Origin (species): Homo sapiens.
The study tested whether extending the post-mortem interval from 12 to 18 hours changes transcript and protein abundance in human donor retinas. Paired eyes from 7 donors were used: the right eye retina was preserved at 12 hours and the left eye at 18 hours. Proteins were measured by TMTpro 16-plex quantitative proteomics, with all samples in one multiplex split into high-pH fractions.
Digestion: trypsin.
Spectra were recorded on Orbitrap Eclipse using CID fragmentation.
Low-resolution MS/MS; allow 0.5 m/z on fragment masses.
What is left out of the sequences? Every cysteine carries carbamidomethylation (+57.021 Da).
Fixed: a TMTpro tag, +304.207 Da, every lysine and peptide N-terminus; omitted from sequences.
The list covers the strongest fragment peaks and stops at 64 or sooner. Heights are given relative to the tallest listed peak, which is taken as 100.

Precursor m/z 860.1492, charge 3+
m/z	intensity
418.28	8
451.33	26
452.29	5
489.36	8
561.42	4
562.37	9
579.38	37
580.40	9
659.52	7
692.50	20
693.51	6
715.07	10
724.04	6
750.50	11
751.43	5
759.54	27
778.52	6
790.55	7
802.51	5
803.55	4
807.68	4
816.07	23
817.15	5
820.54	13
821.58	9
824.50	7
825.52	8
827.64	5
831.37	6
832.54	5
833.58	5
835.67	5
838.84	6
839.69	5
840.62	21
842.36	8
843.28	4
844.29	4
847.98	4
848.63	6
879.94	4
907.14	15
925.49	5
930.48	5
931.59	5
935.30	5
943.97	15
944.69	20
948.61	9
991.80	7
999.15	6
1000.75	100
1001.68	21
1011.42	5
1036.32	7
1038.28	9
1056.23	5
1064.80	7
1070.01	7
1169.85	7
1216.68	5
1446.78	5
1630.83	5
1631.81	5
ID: IAPTDQGTQTEALQQLQK (prob. 99%)
Modifications: only the fixed ones
Molecular formula: C99[13C]14H190N26[15N]4O37
Monoisotopic mass: 2577.4259 Da
Mass error: -0.1 ppm
Cleavages seen: 11 of 17
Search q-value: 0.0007
From protein: 55 kDa erythrocyte membrane protein (MPP1, Q00013)
Location: 400-417
Organism: Homo sapiens
Precursor neutral mass: 2577.426 Da
Peptide ends: one end was not made by the enzyme
Residues the ladder does not order: P3-Q6, G7-Q9, T10-E11
Identified fragments:
418.28 → b1
451.33 → y1
452.29 → y1 iso1
489.36 → b2
561.42 → y2-H2O
562.37 → y2-NH3
579.38 → y2
580.40 → y2 iso1
692.50 → y3
693.51 → y3 iso1
715.07 → b11-H2O++
724.04 → b11++
750.50 → b12-H2O++
759.54 → b12++
816.07 → b13++ or y12-H2O++
820.54 → y4
821.58 → y4 iso1
930.48 → b6
943.97 → b15++
948.61 → y5
1000.75 → b16++
1064.80 → b17++
1216.68 → b9
1446.78 → b11
1630.83 → b13
1631.81 → b13 iso1